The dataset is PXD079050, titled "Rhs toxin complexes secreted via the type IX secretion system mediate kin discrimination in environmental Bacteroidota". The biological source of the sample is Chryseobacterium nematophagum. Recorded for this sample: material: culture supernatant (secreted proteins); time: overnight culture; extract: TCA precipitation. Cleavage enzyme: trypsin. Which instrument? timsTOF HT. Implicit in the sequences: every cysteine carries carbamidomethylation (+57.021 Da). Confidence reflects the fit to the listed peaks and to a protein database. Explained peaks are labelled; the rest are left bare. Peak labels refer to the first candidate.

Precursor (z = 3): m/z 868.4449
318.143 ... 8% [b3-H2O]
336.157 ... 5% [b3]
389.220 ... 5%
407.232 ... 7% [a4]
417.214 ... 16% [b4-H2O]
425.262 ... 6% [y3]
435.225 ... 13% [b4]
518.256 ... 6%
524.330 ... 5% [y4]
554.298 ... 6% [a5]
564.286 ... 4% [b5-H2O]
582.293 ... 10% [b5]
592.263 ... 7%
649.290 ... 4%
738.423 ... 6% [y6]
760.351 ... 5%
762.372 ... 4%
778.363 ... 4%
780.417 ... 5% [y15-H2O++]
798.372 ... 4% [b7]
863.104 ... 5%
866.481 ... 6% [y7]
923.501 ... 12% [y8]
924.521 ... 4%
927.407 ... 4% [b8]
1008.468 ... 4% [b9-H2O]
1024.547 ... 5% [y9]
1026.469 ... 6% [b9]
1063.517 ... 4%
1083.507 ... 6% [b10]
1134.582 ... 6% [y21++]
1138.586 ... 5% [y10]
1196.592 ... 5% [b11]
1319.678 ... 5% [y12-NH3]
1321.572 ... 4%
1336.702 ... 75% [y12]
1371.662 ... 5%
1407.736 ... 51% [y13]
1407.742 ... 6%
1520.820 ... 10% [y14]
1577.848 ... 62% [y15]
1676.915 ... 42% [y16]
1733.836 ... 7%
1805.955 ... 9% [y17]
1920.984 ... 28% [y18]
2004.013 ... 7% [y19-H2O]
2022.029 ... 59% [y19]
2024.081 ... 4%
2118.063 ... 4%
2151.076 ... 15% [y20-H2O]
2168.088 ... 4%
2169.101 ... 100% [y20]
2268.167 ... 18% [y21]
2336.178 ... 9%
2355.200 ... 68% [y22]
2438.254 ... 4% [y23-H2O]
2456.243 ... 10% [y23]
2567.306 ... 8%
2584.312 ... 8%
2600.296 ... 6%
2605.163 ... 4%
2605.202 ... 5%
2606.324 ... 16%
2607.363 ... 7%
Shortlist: {"FTSVFTDEVGIAPTNTGQDVVLHR": 0.99}
Modifications: none; Share of listed intensity explained: 83%; Cleavages seen: 19 of 23; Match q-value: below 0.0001; Residues the ladder does not order: P13-T14, D19-V20, L22-R24